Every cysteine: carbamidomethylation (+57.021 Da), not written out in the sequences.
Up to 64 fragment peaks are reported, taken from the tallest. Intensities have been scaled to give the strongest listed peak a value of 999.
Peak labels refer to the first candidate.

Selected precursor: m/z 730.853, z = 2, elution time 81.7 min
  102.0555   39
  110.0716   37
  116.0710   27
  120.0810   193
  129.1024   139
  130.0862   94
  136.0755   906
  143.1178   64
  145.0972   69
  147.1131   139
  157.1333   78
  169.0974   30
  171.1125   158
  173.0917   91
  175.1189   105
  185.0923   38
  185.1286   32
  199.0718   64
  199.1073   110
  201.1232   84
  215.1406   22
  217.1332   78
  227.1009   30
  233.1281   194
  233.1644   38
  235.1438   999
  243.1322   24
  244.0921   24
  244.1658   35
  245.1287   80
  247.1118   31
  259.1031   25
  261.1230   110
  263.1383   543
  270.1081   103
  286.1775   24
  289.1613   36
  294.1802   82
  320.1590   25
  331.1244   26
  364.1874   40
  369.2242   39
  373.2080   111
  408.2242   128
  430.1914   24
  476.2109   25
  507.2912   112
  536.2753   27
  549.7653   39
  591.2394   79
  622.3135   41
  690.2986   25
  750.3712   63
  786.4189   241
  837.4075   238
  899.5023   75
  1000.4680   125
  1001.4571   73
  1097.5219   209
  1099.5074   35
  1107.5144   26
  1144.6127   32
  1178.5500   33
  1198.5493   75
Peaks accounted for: 120.0810 Imm-F; 129.1024 y1-H2O+; 130.0862 y1-NH3+; 136.0755 Imm-Y; 147.1131 y1+; 171.1125 internal TP-CO; 199.1073 internal TP; 201.1232 internal VT; 233.1281 internal PY-CO; 235.1438 a2+; 244.0921 internal QD; 245.1287 b2-H2O+; 261.1230 internal PY; 263.1383 b2+; 294.1802 y2+; 331.1244 internal SQD; 364.1874 b3+; 408.2242 y3+; 430.1914 internal SQDV; 476.2109 internal PYSQ; 507.2912 y4+; 591.2394 internal PYSQD; 622.3135 y5+; 750.3712 y6+; 837.4075 y7+; 1000.4680 y8+; 1097.5219 y9+
Proposed peptide: YVTPYSQDVNFK
P(correct): 90%
PTMs: none
Molecular formula: C68H97N15O21
Backbone bonds with an ion: 10 of 11
Residues whose order the peaks leave open: Y1-V2

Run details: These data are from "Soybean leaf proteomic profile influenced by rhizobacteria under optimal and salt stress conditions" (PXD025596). The sample was sourced from Glycine max. Digestion protease: trypsin. The instrument in this experiment was Q Exactive HF.